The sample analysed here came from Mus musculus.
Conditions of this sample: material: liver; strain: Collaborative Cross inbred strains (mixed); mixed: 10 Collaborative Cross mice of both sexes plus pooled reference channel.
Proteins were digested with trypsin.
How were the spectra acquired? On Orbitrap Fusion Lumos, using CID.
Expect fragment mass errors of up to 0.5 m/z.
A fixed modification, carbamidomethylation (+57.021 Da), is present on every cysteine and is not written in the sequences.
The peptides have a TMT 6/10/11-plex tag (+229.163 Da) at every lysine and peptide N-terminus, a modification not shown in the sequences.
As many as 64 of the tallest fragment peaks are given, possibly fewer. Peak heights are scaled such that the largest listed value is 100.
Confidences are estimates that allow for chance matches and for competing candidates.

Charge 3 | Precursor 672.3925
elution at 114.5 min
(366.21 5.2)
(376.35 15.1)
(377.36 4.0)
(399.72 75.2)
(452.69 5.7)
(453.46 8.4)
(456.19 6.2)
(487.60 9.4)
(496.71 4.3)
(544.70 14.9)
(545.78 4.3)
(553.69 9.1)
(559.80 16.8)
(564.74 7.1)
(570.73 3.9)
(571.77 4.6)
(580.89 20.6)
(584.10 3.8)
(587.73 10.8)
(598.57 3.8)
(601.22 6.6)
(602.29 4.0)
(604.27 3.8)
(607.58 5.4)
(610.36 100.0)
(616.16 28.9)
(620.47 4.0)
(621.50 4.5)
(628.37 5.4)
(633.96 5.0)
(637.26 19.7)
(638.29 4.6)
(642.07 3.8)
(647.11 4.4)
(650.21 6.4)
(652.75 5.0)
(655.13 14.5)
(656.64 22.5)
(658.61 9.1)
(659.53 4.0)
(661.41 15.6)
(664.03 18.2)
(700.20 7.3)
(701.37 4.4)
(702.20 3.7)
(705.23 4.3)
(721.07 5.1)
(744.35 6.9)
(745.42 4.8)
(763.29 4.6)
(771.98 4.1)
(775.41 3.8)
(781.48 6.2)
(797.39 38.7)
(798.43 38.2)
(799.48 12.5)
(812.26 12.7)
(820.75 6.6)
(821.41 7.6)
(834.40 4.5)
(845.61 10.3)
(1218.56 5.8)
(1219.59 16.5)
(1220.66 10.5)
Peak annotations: y1 at 376.35; y5 at 797.39; y5²⁺ at 399.72; b3 at 621.50; b8²⁺ at 553.69; b9 at 1218.56; b10²⁺ at 658.61; b7-H2O²⁺ at 487.60
Ranking:
- FDELVASNLPPNLK | 0.90
PTMs: only the fixed ones; Precursor mass error: +2.6 ppm; Intensity explained: 22%; Cleavages seen: 5 of 13; Source protein: Large ribosomal subunit protein mL50 (Mrpl50, Q8VDT9); Position in protein: 141-154; Organism: Mus musculus; Residues the ladder does not order: F1-E3, L4-N8, P11-L13